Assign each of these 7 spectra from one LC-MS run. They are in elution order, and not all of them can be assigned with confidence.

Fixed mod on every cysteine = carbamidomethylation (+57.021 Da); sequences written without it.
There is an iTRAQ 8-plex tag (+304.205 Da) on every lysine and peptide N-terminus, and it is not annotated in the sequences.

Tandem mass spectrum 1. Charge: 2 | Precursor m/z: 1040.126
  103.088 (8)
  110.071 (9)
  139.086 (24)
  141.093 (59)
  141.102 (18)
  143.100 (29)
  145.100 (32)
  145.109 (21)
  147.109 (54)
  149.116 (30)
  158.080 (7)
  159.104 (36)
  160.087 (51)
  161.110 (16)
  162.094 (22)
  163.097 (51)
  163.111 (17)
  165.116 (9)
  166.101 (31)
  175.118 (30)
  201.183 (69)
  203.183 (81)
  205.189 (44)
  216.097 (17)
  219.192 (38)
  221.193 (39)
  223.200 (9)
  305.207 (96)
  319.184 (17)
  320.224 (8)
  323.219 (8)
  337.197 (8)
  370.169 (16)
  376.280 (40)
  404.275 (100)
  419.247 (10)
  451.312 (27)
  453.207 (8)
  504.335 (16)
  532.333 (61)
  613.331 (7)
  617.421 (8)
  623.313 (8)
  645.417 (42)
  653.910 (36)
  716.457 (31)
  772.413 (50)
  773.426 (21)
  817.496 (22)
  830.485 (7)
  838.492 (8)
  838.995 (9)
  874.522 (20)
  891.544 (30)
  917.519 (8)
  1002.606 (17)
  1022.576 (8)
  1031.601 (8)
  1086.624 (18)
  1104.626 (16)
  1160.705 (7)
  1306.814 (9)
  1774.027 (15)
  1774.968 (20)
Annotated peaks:
m/z 305.207: tag ion
m/z 370.169: PGTN internal
m/z 376.280: a1
m/z 404.275: b1
m/z 504.335: a2
m/z 532.333: b2
m/z 617.421: a3
m/z 645.417: b3
m/z 653.910: b7²⁺
m/z 716.457: b4
m/z 772.413: y8
m/z 817.496: b5
m/z 838.492: b11²⁺
m/z 838.995: b11²⁺ 13C
m/z 874.522: b6
m/z 917.519: b13²⁺
m/z 1306.814: b7
Ranked matches:
- VQLATGKPGTNTGLL as its M+1 isotope (firm)
Monoisotopic mass: 2077.2357 Da; Backbone bonds with an ion: 9 of 14; Stretches of unproven order: P8-N11, T12-G13

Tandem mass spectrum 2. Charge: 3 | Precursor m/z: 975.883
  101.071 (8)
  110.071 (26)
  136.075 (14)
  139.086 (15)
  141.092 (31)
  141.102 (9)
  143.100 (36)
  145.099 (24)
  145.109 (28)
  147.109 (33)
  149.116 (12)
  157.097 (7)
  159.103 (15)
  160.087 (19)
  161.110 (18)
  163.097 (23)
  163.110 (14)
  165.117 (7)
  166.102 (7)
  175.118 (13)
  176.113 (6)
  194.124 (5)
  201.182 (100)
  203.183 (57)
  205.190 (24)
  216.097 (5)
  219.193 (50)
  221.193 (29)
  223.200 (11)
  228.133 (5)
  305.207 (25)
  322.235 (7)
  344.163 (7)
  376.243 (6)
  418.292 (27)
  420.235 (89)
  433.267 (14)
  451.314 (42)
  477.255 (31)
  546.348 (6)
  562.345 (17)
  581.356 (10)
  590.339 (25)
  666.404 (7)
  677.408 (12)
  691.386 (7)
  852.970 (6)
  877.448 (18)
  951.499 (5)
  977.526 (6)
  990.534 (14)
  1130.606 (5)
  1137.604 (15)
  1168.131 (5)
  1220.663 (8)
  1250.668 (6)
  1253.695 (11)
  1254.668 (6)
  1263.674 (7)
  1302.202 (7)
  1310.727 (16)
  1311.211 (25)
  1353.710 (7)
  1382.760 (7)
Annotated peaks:
m/z 101.071: imm(Q)
m/z 305.207: tag ion
m/z 420.235: b1
m/z 451.314: y1
m/z 477.255: b2
m/z 562.345: a3
m/z 590.339: b3
m/z 666.404: y3
m/z 691.386: b4
m/z 852.970: b13²⁺
m/z 877.448: b6
m/z 990.534: b7
m/z 1137.604: b8
m/z 1168.131: y18²⁺
m/z 1220.663: y8
m/z 1250.668: b9
Ranked matches:
- DGITGELFIVQARPETVQSQK as its M+1 isotope (firm)
Monoisotopic mass: 2923.6228 Da; Backbone bonds with an ion: 11 of 20; Stretches of unproven order: G5-E6, V10-R13, P14-Q18, S19-Q20

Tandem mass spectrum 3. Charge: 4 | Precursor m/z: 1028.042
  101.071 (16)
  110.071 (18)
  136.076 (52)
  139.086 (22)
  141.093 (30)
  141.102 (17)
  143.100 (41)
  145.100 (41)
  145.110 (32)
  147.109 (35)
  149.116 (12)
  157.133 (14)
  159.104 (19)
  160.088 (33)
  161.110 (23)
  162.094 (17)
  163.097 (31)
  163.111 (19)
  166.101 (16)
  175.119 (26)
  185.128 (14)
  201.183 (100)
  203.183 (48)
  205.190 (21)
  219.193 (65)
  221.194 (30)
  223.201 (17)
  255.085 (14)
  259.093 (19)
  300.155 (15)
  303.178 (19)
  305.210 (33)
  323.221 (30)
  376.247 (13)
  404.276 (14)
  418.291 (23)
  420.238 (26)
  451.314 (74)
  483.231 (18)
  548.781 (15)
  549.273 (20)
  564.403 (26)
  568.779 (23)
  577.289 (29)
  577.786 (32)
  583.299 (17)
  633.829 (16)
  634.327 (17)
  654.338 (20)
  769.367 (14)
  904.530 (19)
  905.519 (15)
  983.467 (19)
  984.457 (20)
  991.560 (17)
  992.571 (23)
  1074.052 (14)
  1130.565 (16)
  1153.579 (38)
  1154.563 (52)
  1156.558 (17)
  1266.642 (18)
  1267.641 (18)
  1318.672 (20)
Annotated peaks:
m/z 136.076: imm(Y)
m/z 305.210: tag ion
m/z 420.238: b1
m/z 451.314: y1
m/z 564.403: y2
m/z 583.299: b2
m/z 654.338: b3
m/z 904.530: y5
m/z 983.467: b6
m/z 991.560: y6
m/z 992.571: y6 13C
m/z 1153.579: b8
m/z 1266.642: b9
m/z 1267.641: b9 13C
m/z 1318.672: y9
Ranked matches:
- DYANTNLGILAISSNDVEKYPDDSPENLK as its M+1 isotope (tentative)
- DYAN[Deamidated]TNLGILAISSNDVEKYPDDSPENLK (tentative)
- DYANTNLGILAISSN[Deamidated]DVEKYPDDSPENLK (speculative)
Deamidation and a 13C precursor both add about 1 Da.

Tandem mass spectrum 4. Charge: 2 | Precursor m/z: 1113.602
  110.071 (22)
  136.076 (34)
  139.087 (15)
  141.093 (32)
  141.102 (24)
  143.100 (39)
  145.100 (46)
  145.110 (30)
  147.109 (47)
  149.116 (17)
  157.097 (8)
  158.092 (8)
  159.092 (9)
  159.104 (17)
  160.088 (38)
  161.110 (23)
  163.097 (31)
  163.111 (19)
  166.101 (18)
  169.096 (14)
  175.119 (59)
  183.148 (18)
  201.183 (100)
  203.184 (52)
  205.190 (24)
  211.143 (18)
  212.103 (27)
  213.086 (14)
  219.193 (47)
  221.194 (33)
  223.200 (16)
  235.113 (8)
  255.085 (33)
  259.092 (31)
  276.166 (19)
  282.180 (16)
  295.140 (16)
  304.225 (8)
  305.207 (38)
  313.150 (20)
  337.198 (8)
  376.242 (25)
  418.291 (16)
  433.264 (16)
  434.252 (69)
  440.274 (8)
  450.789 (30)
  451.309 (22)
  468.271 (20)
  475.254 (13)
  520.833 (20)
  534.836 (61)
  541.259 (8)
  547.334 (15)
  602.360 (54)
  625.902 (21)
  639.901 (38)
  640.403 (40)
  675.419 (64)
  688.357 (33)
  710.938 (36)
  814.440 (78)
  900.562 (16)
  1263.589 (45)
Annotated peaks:
m/z 136.076: imm(Y)
m/z 158.092: y1-NH3
m/z 175.119: y1
m/z 434.252: b1
m/z 547.334: b2
m/z 602.360: y6
m/z 814.440: y8
Ranked matches:
- EISTAYNVLDPDAGVSLR as its M+2 isotope (fair)

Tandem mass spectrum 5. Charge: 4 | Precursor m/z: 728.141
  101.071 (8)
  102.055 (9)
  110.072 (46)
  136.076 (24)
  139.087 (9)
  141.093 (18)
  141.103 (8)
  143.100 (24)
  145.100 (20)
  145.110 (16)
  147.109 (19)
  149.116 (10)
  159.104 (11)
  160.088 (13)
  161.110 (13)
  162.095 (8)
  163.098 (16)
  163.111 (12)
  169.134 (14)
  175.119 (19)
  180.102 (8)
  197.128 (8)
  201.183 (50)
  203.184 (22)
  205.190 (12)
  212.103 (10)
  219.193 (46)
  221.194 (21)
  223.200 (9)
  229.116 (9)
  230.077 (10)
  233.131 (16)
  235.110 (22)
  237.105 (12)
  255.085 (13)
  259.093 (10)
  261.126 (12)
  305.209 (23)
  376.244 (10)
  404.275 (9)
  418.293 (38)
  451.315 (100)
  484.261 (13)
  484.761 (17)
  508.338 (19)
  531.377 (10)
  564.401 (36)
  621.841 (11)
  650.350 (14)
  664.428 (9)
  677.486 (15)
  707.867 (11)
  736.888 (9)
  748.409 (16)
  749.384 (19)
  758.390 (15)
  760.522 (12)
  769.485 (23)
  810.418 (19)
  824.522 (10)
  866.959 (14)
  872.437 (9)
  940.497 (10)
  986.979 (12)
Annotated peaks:
m/z 110.072: imm(H)
m/z 305.209: tag ion
m/z 376.244: b4-H2O²⁺
m/z 418.293: b1
m/z 451.315: y1
m/z 531.377: b2
m/z 564.401: y2
m/z 621.841: b8²⁺
m/z 650.350: b9²⁺
m/z 677.486: y3
m/z 707.867: b10²⁺
m/z 748.409: y10²⁺
m/z 749.384: b11-H2O²⁺
m/z 758.390: b11²⁺
m/z 760.522: y4-CH4SO
m/z 769.485: b4
m/z 824.522: y4
m/z 872.437: b13²⁺
m/z 986.979: b15²⁺
Ranked matches:
- IITHPNFN[Deamidated]GN[Deamidated]TLDNDIM[Oxidation]LIK (fair)
- IITHPN[Deamidated]FNGN[Deamidated]TLDNDIM[Oxidation]LIK (speculative)
The doubt is over which residue is modified.

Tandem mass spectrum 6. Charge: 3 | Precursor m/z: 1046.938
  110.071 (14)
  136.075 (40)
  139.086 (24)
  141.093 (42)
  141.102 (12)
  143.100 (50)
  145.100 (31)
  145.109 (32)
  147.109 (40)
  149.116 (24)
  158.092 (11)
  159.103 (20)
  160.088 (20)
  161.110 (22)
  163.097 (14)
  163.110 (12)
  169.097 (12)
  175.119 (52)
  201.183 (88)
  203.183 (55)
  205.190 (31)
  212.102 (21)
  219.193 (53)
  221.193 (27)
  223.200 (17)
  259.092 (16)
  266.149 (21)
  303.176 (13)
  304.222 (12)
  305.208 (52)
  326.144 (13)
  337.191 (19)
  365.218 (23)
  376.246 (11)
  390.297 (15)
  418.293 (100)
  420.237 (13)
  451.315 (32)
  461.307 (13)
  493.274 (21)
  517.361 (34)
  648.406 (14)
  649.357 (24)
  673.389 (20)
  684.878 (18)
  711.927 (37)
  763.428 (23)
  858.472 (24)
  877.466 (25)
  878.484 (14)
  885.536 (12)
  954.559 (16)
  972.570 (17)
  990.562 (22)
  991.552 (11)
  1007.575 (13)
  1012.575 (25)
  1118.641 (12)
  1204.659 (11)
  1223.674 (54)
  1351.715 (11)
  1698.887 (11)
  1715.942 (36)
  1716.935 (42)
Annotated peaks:
m/z 158.092: y1-NH3
m/z 175.119: y1
m/z 266.149: PPA internal
m/z 326.144: NPN internal
m/z 365.218: PPAV internal
m/z 390.297: a1
m/z 418.293: b1
m/z 493.274: PPAVQ internal
m/z 517.361: b2
m/z 648.406: b3
m/z 711.927: b7²⁺
m/z 763.428: b4
m/z 858.472: y16²⁺
m/z 877.466: b5
m/z 885.536: b11-NH3²⁺
m/z 990.562: b6
m/z 1012.575: y9
m/z 1223.674: y11
m/z 1351.715: y12
m/z 1698.887: y16-NH3
m/z 1715.942: y16
m/z 1716.935: y16 13C
Ranked matches:
- LVMDNLKPPAVQPNPNLALLSER as its M+1 isotope (firm)
Monoisotopic mass: 3136.7892 Da; Backbone bonds with an ion: 11 of 22; Stretches of unproven order: P8-V11, P13-N14, P15-E22

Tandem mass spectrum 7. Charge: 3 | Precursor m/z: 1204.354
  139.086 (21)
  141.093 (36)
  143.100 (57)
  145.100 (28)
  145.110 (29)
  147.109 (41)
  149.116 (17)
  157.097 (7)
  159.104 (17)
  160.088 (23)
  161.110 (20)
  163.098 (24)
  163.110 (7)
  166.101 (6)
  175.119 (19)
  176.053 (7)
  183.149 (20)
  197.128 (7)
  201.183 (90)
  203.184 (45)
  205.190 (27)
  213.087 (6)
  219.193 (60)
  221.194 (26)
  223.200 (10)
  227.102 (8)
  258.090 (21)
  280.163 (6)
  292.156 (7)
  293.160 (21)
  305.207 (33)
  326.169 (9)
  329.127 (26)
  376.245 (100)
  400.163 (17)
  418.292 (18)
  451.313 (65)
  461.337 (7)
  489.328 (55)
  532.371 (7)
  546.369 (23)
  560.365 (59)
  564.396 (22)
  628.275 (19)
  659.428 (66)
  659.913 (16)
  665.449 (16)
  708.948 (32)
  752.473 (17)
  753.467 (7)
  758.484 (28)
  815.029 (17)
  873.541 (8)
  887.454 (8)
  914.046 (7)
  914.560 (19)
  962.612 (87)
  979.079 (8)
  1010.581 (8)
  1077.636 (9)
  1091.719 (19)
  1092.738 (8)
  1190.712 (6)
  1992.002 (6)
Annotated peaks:
m/z 227.102: PE internal
m/z 258.090: PC internal
m/z 305.207: tag ion
m/z 326.169: PEV internal
m/z 329.127: PCA internal
m/z 376.245: b1
m/z 400.163: PCAA internal
m/z 451.313: y1
m/z 461.337: a2
m/z 489.328: b2
m/z 532.371: a3
m/z 546.369: b5²⁺
m/z 560.365: b3
m/z 564.396: y2
m/z 659.428: b4
m/z 665.449: y3
m/z 708.948: b8²⁺
m/z 752.473: y4
m/z 758.484: b9²⁺
m/z 815.029: b10²⁺
m/z 962.612: y6
m/z 1010.581: b13²⁺
m/z 1077.636: y7
m/z 1091.719: b5
m/z 1190.712: y8
Ranked matches:
- AIAVKPEVVLM[Oxidation]DEPCAALDPISTLK as its M+2 isotope (firm)
Monoisotopic mass: 3608.0337 Da; Backbone bonds with an ion: 16 of 24; Stretches of unproven order: P6-V8, M11-E13, P14-A17, P20-I21

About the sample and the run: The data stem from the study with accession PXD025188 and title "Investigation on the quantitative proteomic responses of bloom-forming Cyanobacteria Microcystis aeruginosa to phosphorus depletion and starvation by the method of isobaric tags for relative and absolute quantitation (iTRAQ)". Species: Microcystis aeruginosa. Proteolytic enzyme: trypsin. Acquired on Q Exactive HF with HCD.